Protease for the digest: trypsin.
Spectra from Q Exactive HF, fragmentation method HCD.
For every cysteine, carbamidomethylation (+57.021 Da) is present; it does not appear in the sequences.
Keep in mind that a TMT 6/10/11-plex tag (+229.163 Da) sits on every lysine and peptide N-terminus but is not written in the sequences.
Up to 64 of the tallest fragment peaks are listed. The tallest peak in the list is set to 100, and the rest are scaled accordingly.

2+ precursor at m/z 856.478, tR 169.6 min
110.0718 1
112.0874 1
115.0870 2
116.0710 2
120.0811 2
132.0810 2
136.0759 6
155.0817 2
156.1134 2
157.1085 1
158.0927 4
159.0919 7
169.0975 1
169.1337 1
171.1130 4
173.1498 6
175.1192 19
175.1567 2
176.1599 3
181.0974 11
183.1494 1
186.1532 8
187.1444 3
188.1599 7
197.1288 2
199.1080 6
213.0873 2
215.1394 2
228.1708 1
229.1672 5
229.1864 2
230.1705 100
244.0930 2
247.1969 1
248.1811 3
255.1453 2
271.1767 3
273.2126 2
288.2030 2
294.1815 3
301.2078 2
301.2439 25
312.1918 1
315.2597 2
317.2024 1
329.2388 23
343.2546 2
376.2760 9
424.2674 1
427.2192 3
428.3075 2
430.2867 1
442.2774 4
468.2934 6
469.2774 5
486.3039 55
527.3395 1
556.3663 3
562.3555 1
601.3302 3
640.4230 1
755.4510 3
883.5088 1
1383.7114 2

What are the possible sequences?
VPTLDQIDDPTLR - 0.99

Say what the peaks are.
112.0874 -> Imm-R-NH3; 157.1085 -> y1-H2O+; 158.0927 -> y1-NH3+; 175.1192 -> y1+; 230.1705 -> intact tag; 271.1767 -> y2-NH3+; 288.2030 -> y2+; 294.1815 -> int(PTL-H2O); 301.2439 -> a1+; 312.1918 -> int(PTL); 329.2388 -> b1+; 427.2192 -> int(PTLD); 468.2934 -> y4-H2O+; 469.2774 -> y4-NH3+; 486.3039 -> y4+; 527.3395 -> b3+; 601.3302 -> y5+; 640.4230 -> b4+; 755.4510 -> b5+; 883.5088 -> b6+; 1383.7114 -> y12+

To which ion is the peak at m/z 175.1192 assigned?
At m/z 175.1192 the ion is y1+, which denotes the last residue (R), charge 1+.